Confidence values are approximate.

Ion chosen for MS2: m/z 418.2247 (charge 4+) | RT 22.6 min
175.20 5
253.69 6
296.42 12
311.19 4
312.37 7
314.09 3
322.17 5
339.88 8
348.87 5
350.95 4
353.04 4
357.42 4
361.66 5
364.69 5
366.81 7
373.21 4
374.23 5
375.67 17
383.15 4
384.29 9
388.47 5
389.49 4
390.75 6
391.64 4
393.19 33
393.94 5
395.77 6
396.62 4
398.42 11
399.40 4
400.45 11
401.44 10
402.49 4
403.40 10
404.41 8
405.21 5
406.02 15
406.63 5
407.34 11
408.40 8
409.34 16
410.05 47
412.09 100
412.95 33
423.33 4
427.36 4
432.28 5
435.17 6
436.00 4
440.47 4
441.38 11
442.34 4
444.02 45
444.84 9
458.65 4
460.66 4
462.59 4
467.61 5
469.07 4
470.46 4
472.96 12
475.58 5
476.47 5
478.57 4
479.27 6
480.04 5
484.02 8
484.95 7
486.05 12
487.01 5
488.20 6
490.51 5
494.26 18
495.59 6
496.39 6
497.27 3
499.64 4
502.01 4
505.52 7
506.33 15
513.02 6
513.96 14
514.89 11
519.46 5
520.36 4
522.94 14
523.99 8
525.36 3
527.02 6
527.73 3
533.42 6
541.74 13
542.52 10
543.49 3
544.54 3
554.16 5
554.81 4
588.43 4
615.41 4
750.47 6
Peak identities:
175.20	y(1)
296.42	y(7)+++
384.29	b(3)
393.19	b(7)++
441.38	b(8)++ or y(3)
444.02	y(7)++
522.94	y(9)++
541.74	b(10)++
Plausible peptides:
1. KRVEISAPSNFEHR [very high]
Formula: C72H116N24O22
Error: +0.1 ppm
Matched intensity: 16%
Bonds covered: 5 of 13
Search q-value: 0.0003
Protein match: Serine/threonine-protein kinase PAK 4 (PAK4, O96013)
Position in protein: 7-20
Neutral mass: 1668.870 Da
Stretches of unproven order: K1-V3, E4-I5, S6-A7, P8-N10, F11-H13

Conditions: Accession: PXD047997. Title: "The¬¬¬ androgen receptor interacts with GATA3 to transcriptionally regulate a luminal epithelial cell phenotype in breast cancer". The sample comes from Homo sapiens. Conditions of this sample: material: breast cancer cell line chromatin; extract: chromatin immunoprecipitation (RIME). The digest was prepared with trypsin. Instrument and fragmentation method: LTQ Orbitrap Velos, CID. The fragment scans are low resolution (about ±0.5 m/z).